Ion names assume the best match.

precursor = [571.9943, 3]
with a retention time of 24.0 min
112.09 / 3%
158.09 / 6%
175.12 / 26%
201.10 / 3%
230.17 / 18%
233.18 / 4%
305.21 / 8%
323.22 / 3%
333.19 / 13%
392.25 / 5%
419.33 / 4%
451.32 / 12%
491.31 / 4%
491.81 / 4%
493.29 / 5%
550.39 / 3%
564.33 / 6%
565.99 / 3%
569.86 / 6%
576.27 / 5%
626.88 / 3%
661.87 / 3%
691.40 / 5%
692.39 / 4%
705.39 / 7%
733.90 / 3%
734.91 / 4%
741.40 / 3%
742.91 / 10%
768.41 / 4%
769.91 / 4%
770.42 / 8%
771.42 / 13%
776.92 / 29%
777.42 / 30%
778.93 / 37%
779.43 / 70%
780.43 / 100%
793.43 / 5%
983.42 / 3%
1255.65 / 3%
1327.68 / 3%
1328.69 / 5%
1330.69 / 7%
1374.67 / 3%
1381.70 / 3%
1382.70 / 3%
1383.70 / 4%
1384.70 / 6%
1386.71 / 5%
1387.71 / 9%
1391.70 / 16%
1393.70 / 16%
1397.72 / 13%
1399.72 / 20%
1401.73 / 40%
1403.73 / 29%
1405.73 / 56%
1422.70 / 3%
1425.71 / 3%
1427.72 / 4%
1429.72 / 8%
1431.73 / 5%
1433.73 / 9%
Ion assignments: -
Interpretation: not identified
Precursor neutral mass: 1712.961 Da

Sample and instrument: The biological source of the sample is Homo sapiens. Digestion: trypsin. Which instrument and fragmentation? Orbitrap Exploris 480 and HCD.